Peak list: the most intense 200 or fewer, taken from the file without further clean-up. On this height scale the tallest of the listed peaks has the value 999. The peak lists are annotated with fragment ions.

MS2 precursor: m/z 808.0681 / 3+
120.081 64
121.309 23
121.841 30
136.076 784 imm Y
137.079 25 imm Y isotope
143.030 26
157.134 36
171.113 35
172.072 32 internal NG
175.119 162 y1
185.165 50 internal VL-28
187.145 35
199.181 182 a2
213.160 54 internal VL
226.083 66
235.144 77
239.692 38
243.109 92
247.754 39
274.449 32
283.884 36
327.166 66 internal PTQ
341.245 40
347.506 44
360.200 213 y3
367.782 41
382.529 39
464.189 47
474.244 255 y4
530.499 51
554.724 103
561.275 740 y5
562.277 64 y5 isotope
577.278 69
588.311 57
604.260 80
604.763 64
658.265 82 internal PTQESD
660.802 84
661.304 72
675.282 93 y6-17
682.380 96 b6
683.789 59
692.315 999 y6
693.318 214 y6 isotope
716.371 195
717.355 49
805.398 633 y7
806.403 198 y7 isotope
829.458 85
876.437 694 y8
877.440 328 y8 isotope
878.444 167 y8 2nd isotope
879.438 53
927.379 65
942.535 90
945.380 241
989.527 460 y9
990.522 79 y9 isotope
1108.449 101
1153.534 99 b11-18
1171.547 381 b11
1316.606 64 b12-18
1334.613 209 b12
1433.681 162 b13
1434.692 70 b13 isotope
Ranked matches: {"LLPTQESDGTEYVLALMSNGQR": 0.99}
Elemental formula: C103H168N28O37S; Calculated mass: 2421.1846 Da; Precursor error: -0.9 ppm; Intensity explained: 76%; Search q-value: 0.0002; Protein match: RHS repeat protein (THSYN_14500, A0A2K8U8Y4); Protein positions: 120-141; Taxon: Candidatus Thiodictyon; Order taken from the database: L1-E6, S7-E11, G20-Q21

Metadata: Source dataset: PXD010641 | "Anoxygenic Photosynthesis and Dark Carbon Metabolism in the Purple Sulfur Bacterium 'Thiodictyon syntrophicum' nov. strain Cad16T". Sample: Candidatus Thiodictyon syntrophicum str. Cad16. Conditions of this sample: strain: Cad16T; genome: GCA_002813775.1; material: cells from in situ dialysis bag culture; medium: autotrophic Pfennig's medium II; setting: Lake Cadagno chemocline, in situ. Digestion of the proteins employed trypsin. Instrument = Q Exactive; fragmentation = HCD.